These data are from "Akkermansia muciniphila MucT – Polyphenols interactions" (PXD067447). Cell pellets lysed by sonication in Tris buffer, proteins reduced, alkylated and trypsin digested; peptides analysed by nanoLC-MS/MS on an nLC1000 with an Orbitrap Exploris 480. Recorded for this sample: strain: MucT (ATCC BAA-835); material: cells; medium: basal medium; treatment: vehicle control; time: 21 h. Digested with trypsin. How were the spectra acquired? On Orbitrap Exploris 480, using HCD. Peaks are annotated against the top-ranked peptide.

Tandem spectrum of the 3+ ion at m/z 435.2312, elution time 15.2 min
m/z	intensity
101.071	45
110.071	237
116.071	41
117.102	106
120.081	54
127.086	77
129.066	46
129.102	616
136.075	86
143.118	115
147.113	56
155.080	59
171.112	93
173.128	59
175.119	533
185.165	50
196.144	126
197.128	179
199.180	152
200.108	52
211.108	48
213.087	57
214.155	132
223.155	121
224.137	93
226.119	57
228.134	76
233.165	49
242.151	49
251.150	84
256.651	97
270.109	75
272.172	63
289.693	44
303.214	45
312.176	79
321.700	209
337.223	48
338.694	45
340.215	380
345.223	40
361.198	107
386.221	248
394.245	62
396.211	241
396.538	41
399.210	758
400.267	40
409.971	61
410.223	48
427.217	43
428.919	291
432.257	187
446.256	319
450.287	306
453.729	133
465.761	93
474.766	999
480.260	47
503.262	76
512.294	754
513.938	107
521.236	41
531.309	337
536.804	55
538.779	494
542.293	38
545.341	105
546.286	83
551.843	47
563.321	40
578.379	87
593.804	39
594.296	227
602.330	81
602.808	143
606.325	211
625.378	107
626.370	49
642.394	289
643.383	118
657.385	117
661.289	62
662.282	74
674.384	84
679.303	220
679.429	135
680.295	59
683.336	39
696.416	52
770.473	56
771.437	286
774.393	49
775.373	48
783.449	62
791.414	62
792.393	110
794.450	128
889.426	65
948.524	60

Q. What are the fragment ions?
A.
ion	m/z
y1+	175.119
y2+	312.176
y3+	399.210
y3++	200.108
y4+	512.294
y4++	256.651
y5+	625.378
y6+	696.416
y7+	783.449
b4+	521.236
b6+	679.303
b7+	792.393
b6-H2O+	661.289
b6-NH3+	662.282
imm H	110.071
imm Y	136.075

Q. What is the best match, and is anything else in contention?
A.
1. DNKYSAIISHR, probability 99%
Probably co-isolated: QLLGPDTKFKR [z=3] - b2+ 242.151, y2+ 303.214, y4+ 578.379, y5+ 679.429, y6+ 794.450, y8+ 948.524